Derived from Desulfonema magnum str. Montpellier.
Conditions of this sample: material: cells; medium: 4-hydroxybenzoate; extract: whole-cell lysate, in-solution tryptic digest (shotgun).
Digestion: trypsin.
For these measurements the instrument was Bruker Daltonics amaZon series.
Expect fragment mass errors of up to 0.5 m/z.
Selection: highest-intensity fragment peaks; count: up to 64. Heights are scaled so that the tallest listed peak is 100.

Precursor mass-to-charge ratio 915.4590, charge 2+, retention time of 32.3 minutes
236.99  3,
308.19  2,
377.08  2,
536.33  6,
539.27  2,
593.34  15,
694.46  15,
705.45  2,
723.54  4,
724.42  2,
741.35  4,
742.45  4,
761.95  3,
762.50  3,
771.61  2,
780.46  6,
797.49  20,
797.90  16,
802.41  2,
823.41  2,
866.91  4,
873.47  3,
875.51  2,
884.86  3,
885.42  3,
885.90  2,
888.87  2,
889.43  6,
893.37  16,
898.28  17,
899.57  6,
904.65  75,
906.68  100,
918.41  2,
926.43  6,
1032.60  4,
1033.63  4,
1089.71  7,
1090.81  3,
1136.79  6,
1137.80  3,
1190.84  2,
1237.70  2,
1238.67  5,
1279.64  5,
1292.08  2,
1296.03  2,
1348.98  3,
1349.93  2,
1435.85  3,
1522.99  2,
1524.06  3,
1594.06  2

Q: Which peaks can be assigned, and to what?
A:
y_4: 536.33
y_5: 593.34
y_6: 694.46
y_8: 904.65
y_9: 1032.60
y_10: 1089.71
y_11: 1190.84
y_14: 1435.85
y_15: 1522.99
y_15^2+: 761.95
y_16^2+: 797.49
b_2: 236.99
b_3: 308.19
b_6: 539.27
b_8: 741.35
b_10: 926.43
b_12: 1136.79
b_13: 1237.70
b_4-H2O: 377.08
b_8-H2O: 723.54
b_9-H2O: 780.46
precursor-H2O^2+: 906.68
b_8-H2O isotope: 724.42
y_10 isotope: 1090.81
b_12 isotope: 1137.80
y_15 isotope: 1524.06

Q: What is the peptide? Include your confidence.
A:
* VHASSGTTGKPITGPYTR [almost certain]

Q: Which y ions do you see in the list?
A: y4, y5, y6, y8, y9, y10, y11, y14, y15 and y16.

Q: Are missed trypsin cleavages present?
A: Zero.

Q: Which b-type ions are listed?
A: b2, b3, b6, b8, b10, b12 and b13.

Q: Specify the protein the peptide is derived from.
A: Phenylacetate-coenzyme A ligase (dnm_055680, A0A975BPV6), residues 87 to 104.